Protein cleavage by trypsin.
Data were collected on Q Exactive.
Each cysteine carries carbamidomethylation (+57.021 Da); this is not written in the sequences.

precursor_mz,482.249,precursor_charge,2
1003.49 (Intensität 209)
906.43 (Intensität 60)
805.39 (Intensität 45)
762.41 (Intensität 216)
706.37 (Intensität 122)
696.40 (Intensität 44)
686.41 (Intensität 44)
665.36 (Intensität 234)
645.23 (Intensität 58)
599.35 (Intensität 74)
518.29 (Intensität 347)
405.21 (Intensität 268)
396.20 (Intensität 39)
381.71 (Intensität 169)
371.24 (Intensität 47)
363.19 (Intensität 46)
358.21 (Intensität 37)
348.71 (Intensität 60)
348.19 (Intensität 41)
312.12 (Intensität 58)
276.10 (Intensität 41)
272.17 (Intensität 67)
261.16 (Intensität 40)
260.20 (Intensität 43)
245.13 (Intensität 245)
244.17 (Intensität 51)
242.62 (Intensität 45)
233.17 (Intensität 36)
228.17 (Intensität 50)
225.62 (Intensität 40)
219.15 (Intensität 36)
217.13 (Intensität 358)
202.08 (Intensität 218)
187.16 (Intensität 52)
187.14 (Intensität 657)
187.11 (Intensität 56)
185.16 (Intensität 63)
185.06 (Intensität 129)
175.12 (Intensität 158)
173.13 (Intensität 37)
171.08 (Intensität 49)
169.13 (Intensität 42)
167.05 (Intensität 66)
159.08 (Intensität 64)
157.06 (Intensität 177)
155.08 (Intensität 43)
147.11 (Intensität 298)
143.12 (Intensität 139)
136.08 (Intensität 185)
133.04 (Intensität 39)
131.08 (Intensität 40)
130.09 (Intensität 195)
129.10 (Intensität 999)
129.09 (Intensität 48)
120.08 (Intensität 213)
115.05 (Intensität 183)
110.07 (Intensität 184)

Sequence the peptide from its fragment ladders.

The precursor ion at m/z 482.249 carries charge 2+, so its neutral mass is 962.483 Da.

y series, reading in from the C-terminus, initial value water plus a proton (19.018):
y1 147.11: +128.09 = K
y2 261.16: +114.05 = N
y3 348.19: +87.03 = S
y4 405.21: +57.02 = G
y5 518.29: +113.08 = L/I
y6 665.36: +147.07 = F
y7 762.41: +97.05 = P
Between the last y ion and the whole peptide (MH+): 201.08 = a gap that could be N + S

These singly charged ions give only part of the sequence: [201.08]PFLGSNK. Any L could be I.

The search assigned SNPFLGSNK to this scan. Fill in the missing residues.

201.08 = SN (calculated 201.075)
Whole peptide: calculated 962.482 Da, measured 962.483.

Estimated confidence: very high
Peak identities: 129.10 y1-H2O+; 518.29 y5+; 147.11 y1+; 405.21 y4+; 665.36 y6+; 202.08 b2+; 762.41 y7+; 120.08 Imm-F; 130.09 y1-NH3+; 381.71 y7++; 185.06 b2-NH3+; 348.19 y3+; 261.16 y2+; 358.21 PFL internal